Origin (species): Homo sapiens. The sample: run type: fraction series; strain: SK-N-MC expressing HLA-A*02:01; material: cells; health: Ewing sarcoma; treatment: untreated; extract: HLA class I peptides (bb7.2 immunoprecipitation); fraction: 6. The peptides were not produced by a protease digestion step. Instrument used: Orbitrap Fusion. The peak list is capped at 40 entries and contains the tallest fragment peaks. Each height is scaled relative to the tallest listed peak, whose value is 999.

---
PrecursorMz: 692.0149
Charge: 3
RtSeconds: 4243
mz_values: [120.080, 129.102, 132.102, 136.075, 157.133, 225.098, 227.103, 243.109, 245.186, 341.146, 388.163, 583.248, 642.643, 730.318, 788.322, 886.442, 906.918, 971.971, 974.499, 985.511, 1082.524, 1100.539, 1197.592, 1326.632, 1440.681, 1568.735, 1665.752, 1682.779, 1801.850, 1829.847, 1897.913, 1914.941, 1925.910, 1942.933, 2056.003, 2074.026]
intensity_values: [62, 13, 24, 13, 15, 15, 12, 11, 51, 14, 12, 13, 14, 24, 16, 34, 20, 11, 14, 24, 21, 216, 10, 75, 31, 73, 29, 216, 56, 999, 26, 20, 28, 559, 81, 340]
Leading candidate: ALKSHYADVDPENQNFLL [confident]
PTMs: none
Chemical formula: C93H140N24O30
Precursor mass error: +3.0 ppm
Share of listed intensity explained: 95%
Backbone bonds with an ion: 10 of 17
Source protein: Sodium-coupled neutral amino acid symporter 2 (SLC38A2, Q96QD8)
Order not fixed by the main ion series: A1-D8
Assignments: 132.102 y1, 245.186 y2, 974.499 y8, 886.442 b8, 985.511 b9, 1100.539 b10, 1197.592 b11, 1326.632 b12, 1440.681 b13, 1568.735 b14, 1682.779 b15, 1829.847 b16, 1942.933 b17, 971.971 b17^2, 1082.524 b10-18, 1665.752 b15-17, 906.918 b16-17^2, 1925.910 b17-17, 157.133 a2, 1801.850 a16, 1914.941 a17, 2074.026 parent, 225.098 internal-SH, 227.103 internal-PE, 243.109 internal-NQ, 341.146 internal-PEN, 388.163 internal-SHY, 583.248 internal-PENQN, 730.318 internal-PENQNF, 120.080 immonium F, 136.075 immonium Y